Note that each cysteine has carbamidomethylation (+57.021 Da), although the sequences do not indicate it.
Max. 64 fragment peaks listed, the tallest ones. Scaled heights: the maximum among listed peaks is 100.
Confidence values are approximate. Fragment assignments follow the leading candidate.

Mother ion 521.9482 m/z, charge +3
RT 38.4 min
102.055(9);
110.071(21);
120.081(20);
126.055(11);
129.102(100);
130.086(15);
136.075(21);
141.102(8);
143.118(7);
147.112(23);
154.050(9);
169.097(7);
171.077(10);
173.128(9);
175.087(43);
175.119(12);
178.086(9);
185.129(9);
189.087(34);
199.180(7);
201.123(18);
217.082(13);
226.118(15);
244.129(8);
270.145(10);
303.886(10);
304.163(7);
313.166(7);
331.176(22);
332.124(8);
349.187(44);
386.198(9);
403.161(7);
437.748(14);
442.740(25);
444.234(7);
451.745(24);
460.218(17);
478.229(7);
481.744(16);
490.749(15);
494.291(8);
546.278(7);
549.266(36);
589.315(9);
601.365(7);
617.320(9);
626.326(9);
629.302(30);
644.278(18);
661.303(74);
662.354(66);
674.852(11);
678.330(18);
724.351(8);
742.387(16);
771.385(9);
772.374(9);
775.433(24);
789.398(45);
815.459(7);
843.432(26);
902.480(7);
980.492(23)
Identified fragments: y1 (147.112); y2 (349.187); y3 (478.229); y4 (549.266); y5 (662.354); y6 (775.433); b4 (546.278); b5 (661.303); b6 (789.398); b7 (902.480); b7++ (451.745); y1-H2O (129.102); y1-NH3 (130.086); y2-H2O (331.176); y3-H2O (460.218); b5-NH3 (644.278); b6-H2O (771.385); b6-NH3 (772.374); b6-H2O++ (386.198); b7-H2O++ (442.740); internal LA (185.129); internal DK (244.129); internal EW(+15.99) (332.124); internal AEW(+15.99) (403.161); imm(E) (102.055); imm(F) (120.081)
Proposed sequence: QRNFDKILAEW(+15.99)K (90%)
Modifications: oxidation on W11 | Molecular formula: C71H110N20O20 | Precursor error: +1.4 ppm | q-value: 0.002 | Neutral mass: 1562.823 Da | Stretches of unproven order: Q1-F4

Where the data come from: Species: Homo sapiens. Sample details: material: right atrium biopsy; clinical group: mitral valve regurgitation; fraction: 1. The sample was digested using trypsin. The fragmentation method was HCD, and the measurements were made on Q Exactive.